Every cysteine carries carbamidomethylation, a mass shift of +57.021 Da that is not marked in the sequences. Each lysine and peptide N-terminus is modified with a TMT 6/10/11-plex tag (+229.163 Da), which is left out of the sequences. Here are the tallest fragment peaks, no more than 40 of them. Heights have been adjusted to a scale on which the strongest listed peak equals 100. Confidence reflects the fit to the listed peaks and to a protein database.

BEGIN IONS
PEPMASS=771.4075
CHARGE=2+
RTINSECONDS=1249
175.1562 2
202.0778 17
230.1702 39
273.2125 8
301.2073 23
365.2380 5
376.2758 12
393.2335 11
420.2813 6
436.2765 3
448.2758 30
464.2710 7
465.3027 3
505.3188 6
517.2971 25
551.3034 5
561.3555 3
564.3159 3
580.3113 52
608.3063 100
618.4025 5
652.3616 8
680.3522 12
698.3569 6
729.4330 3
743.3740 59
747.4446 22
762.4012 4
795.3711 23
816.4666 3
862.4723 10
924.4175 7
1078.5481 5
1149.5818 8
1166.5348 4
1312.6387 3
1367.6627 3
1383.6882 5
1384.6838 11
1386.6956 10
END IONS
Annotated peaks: 376.28 is y1 +K, 505.32 is y2 +E, 618.40 is y3 +I, 747.44 is y4 +E, 862.47 is y5 +N[Deamidated], 1078.55 is y7 +SE, 1149.58 is y8 +A, 393.23 is b1 +Y, 464.27 is b2 +A, 551.30 is b3 +S, 680.35 is b4 +E, 795.37 is b5 +N[Deamidated], 924.42 is b6 +E, 1166.53 is b8 +IE, 729.43 is y4-H2O, 365.24 is a1, 436.28 is a2, 762.40 is prec-H2O^2+, 230.17 is tag ion
Suggested sequence: YASEN[Deamidated]EIEK
How sure: almost certain, 99%
Mods: deamidation on N5
Calculated mass: 1540.8026 Da
Mass error: -1.4 ppm
Cleavages seen: 8 of 8
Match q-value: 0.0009
Observed mass: 1540.800 Da
Stretches of unproven order: none

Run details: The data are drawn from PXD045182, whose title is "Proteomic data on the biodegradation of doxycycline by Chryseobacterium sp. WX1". The sample was obtained from Chryseobacterium sp. P567. For digestion, trypsin was used. Setup: Orbitrap Exploris 480, HCD.